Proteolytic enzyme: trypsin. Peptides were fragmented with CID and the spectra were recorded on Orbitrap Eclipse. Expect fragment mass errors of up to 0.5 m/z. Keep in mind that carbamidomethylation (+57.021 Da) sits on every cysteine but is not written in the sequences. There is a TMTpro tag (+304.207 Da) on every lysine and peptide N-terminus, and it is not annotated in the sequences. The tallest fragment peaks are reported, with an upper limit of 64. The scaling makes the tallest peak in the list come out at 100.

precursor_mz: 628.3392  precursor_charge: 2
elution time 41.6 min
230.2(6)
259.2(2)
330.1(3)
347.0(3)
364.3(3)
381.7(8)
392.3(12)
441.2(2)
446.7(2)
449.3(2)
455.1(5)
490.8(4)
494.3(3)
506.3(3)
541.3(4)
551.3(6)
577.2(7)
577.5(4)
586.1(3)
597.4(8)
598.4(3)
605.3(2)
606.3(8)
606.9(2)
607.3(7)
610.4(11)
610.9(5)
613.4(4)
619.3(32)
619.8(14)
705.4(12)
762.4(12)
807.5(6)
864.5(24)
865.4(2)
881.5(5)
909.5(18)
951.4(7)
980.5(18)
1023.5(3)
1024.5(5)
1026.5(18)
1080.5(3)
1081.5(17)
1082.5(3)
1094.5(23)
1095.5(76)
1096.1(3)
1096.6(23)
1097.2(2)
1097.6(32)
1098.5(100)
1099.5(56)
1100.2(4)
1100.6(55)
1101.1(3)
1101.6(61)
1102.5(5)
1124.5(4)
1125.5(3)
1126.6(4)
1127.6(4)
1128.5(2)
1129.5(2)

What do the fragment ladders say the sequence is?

Precursor (2+) at m/z 628.3392: neutral mass 1254.664 Da.

The y ladder begins at 19.018 (water plus a proton) and is read from the C-terminus:
y(n) 494.3: +475.3 = a gap, not read here
y(n) 551.3: +57.0 = G
y(n) 807.5: +256.2 = a mass that would fit Q + Q
y(n) 864.5: +57.0 = G
From the last y ion to the whole peptide (MH+): 391.2 = S with the terminal +304.21

b ions, from the N-terminus, starting at a proton (1.007):
b1 392.3: +391.3 = S with the terminal +304.21
b2 449.3: +57.0 = G
b3 506.3: +57.0 = G
b4 577.5: +71.2 = A
b5 705.4: +127.9 = Q
b6 762.4: +57.0 = G
b7 909.5: +147.1 = F
b8 980.5: +71.0 = A
b9 1081.5: +101.0 = T
Last b -> MH+ - H2O (whole peptide): 156.2 = R

Peptide matched to the spectrum: SGGAQGFATR, computed mass 1254.664 Da.

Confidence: 99%
Annotation:
ion	m/z
y2-NH3	259.2
a1	364.3
b1	392.3
b2	449.3
y4	494.3
b3	506.3
y5	551.3
b4	577.5
parent-H2O 2+	619.3
b5	705.4
b6	762.4
y8	807.5
y9	864.5
y9 iso1	865.4
a7	881.5
b7	909.5
b8	980.5
b9	1081.5
b9 iso1	1082.5